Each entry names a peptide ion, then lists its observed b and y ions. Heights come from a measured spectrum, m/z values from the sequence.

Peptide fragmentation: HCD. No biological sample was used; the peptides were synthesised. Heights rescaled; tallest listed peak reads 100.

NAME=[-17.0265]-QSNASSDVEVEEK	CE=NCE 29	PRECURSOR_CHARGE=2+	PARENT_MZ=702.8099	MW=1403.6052
# mass  relative abundance  label
147.11  11  y1
199.07  50  b2
276.16  16  y2
313.11  100  b3
384.15  57  b4
405.20  24  y3
471.18  22  b5
504.27  23  y4
633.31  27  y5
673.24  5  b7
732.38  16  y6
772.31  4  b8
847.40  25  y7
934.44  53  y8
1021.47  67  y9
1092.51  6  y10
END

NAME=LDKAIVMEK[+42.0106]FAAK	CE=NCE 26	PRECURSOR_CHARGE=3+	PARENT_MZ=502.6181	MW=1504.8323
# mass  relative abundance  label
147.11  11  y1
218.15  12  y2
229.12  6  b2
271.17  2  b5++
289.19  15  y3
303.68  7  y5++
320.71  6  b6++
357.21  5  b3
368.21  6  y6++
428.25  18  b4
433.73  36  y7++
436.26  35  y4
483.26  5  y8++
535.80  2  b9++
541.33  50  b5
606.36  63  y5
639.37  14  y11++
640.40  69  b6
696.88  25  y12++
735.40  100  y6
771.44  12  b7
866.44  90  y7
900.49  5  b8
965.51  10  y8
1070.59  1  b9
1149.63  4  y10
END

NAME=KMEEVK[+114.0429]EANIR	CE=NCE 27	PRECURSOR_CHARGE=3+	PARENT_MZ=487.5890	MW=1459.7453
# mass  relative abundance  label
175.12  8  y1
260.14  3  b2
288.20  7  y2
309.15  2  b5++
389.19  6  b3
402.25  27  y3
422.74  38  y6++
430.22  10  b6++
472.27  11  y7++
473.28  73  y4
494.74  5  b7++
518.23  16  b4
530.26  2  b8++
536.79  2  y8++
587.28  1  b9++
601.31  5  y9++
602.33  100  y5
617.30  39  b5
666.83  6  y10++
844.46  8  y6
859.43  2  b6
943.53  1  y7
1072.57  1  y8
END

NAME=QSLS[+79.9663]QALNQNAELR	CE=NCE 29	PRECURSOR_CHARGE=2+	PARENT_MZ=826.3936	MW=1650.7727
# mass  relative abundance  label
175.12  16  y1
216.10  11  b2
288.20  24  y2
329.18  8  b3
417.25  18  y3
488.28  16  y4
602.33  29  y5
730.38  29  y6
844.43  100  y7
957.51  67  y8
1028.55  53  y9
1156.61  10  y10
1323.61  7  y11
END

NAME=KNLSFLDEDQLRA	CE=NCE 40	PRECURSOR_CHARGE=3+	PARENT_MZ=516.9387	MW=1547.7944
# mass  relative abundance  label
243.15  23  b2
244.15  1  y4++
246.16  49  y2
356.23  23  b3
359.24  65  y3
443.26  21  b4
487.30  100  y4
590.33  73  b5
602.33  80  y5
703.41  9  b6
731.37  43  y6
818.44  10  b7
846.40  59  y7
959.48  4  y8
END

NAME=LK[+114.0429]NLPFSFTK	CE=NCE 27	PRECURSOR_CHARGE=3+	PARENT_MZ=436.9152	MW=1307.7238
# mass  relative abundance  label
147.11  15  y1
248.16  13  y2
356.23  12  b2
363.69  48  y6++
395.23  14  y3
470.27  53  b3
482.26  54  y4
583.36  51  b4
629.33  58  y5
680.41  4  b5
726.38  100  y6
827.48  4  b6
END

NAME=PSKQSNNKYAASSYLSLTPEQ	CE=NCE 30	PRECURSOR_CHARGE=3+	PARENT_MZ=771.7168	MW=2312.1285
# mass  relative abundance  label
147.08  47  y1
157.10  2  b3++
185.09  2  b2
276.12  9  y2
313.19  4  b3
373.17  100  y3
441.25  3  b4
474.22  10  y4
524.26  1  b9++
528.28  2  b5
559.78  1  b10++
595.30  2  b11++
638.82  2  b12++
642.32  2  b6
674.34  1  y6
682.33  3  b13++
756.36  2  b7
763.87  7  b14++
820.41  9  b15++
863.92  11  b16++
884.46  3  b8
920.47  7  b17++
970.99  12  b18++
1047.52  1  b9
1084.04  3  b20++
1118.56  2  b10
1189.60  2  b11
1276.63  1  b12
1526.72  1  b14
END

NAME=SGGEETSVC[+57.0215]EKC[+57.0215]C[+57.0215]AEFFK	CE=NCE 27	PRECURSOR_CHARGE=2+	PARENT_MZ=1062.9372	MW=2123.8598
# mass  relative abundance  label
147.11  12  y1
294.18  33  y2
331.12  22  b4
441.25  51  y3
460.17  12  b5
570.29  9  y4
747.32  11  b8
782.83  25  y12++
801.36  21  y6
833.36  48  y13++
842.82  11  b15++
897.88  41  y14++
916.35  10  b16++
961.39  33  y7
990.91  27  y16++
1089.49  43  y8
1218.53  26  y9
1378.56  100  y10
1477.63  30  y11
1555.58  7  b14
1564.66  37  y12
1665.71  13  y13
1684.62  8  b15
1831.69  9  b16
END

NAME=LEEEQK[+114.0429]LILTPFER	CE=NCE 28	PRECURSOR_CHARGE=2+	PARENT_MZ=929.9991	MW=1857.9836
# mass  relative abundance  label
175.12  15  y1
243.13  14  b2
304.16  5  y2
501.22  12  b4
548.28  100  y4
549.30  15  b8++
629.28  17  b5
649.33  98  y5
679.89  11  y10++
744.41  11  y11++
762.41  89  y6
808.94  10  y12++
871.42  25  b6
875.50  80  y7
984.50  32  b7
988.58  60  y8
1097.58  40  b8
1210.67  24  b9
1230.72  29  y9
1311.72  22  b10
1358.78  11  y10
1487.82  6  y11
END

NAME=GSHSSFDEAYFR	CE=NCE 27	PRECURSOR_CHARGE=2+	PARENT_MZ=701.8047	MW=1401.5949
# mass  relative abundance  label
175.12  12  y1
282.12  50  b3
322.19  6  y2
369.15  31  b4
456.18  8  b5
485.25  8  y3
556.29  12  y4
603.25  7  b6
629.78  100  y10++
673.29  8  y11++
685.33  24  y5
718.28  8  b7
800.36  20  y6
847.32  5  b8
918.36  4  b9
947.43  31  y7
1034.46  73  y8
1081.42  2  b10
1121.49  98  y9
1228.49  3  b11
END